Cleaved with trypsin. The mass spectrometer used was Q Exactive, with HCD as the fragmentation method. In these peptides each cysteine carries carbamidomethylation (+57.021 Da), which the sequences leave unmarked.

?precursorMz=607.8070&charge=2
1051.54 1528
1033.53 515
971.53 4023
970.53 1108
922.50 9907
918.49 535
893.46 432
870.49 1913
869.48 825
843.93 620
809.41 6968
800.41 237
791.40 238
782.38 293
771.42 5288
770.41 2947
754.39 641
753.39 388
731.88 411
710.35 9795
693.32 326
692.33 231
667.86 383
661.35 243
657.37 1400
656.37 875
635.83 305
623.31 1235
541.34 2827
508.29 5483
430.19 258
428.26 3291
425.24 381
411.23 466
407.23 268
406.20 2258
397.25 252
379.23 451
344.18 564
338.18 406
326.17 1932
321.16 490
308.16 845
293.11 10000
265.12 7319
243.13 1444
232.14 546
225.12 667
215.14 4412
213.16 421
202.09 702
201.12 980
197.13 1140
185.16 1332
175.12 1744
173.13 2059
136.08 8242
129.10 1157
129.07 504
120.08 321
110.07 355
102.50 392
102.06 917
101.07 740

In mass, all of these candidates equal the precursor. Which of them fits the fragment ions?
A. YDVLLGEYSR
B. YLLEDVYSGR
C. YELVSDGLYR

C, i.e. YELVSDGLYR.

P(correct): 0.99
Fragment annotation: 175.12 is y1 | 338.18 is y2 | 508.29 is y4 | 623.31 is y5 | 710.35 is y6 | 809.41 is y7 | 922.50 is y8 | 1051.54 is y9 | 293.11 is b2 | 406.20 is b3 | 321.16 is y2-NH3 | 692.33 is y6-H2O | 693.32 is y6-NH3 | 791.40 is y7-H2O | 1033.53 is y9-H2O | 265.12 is a2 | 185.16 is int(LV-CO) | 213.16 is int(LV) | 215.14 is int(EL-CO) | 225.12 is int(EL-H2O) | 243.13 is int(EL) | 102.06 is imm E | 136.08 is imm Y